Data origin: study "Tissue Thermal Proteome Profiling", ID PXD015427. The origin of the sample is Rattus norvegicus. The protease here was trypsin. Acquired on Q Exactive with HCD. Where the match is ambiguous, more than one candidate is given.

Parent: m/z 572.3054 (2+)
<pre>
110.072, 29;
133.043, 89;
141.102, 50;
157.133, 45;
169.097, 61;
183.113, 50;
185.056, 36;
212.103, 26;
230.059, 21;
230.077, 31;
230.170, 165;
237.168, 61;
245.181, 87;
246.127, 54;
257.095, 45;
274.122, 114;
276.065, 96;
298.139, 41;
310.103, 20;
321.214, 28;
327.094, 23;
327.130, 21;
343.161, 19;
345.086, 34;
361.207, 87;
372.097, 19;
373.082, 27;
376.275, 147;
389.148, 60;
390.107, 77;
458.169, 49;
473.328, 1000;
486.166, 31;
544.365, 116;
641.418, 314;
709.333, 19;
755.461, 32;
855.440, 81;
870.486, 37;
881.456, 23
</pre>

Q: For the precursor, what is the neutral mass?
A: Taking the proton mass 1.00728 off the m/z and then multiplying by 2 gives 1142.596 Da.

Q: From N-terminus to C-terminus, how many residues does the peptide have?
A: Residue count: 8.

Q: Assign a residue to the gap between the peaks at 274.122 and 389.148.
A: The gap amounts to 115.026; the matching residue is aspartate (D) at residue mass 115.027.

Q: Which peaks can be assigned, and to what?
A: y2 473.328; y4 641.418; intact tag 230.170; y1 376.275; y3 544.365; b2 274.122; internal-C[+57.0215]D 276.065; imm. C(cam) 133.043; internal-C[+57.0215]DN 390.107; internal-PA 169.097; b3 389.148; a2 246.127; internal-PA-CO 141.102; y6 870.486; y5 755.461; internal-DN 230.077; b4-NH3 486.166; y4(2+) 321.214; internal-NP 212.103; internal-DNP 327.130

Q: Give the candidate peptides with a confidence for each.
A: LC[+57.0215]DNPAPK[+229.1629] (confident, 99%)

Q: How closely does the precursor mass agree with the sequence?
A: +0.5 ppm, based on a calculated m/z of 572.3051.

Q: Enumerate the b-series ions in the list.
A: b2 and b3.

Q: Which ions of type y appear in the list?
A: y1, y2, y3, y4, y5 and y6.